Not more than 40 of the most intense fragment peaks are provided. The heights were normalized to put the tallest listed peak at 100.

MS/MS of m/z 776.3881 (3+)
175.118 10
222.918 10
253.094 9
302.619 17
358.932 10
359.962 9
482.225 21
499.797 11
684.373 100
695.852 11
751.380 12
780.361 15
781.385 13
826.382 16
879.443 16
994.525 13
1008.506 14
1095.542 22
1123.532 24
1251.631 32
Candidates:
1. HDGGFNVVHIKDAIDNTFATR (prob. 90%)
Modified residues: none; Mass error: -1.3 ppm; Share of listed intensity explained: 44%; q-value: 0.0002; Source protein: 40S ribosomal protein S4 (ASPBRDRAFT_51000, A0A1L9V2R0)
Peak annotations:
175.118 10 y1
222.918 10 ?
253.094 9 b2
302.619 17 ?
358.932 10 ?
359.962 9 ?
482.225 21 b9++
499.797 11 ?
684.373 100 ?
695.852 11 b13++
751.380 12 y13++
780.361 15 ?
781.385 13 ?
826.382 16 b8
879.443 16 ?
994.525 13 ?
1008.506 14 y9
1095.542 22 y20++
1123.532 24 y10
1251.631 32 y11

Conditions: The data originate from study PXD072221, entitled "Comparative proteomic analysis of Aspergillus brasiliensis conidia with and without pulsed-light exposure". The sample is from Aspergillus brasiliensis CBS 101740. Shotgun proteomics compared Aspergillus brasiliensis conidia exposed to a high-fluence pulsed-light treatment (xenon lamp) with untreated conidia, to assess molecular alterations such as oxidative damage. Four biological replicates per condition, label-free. Sample details: strain: CBS 101740; material: conidia; treatment: untreated control; dose: 0 J/cm2. The protease used was trypsin. Recorded on Q Exactive HF.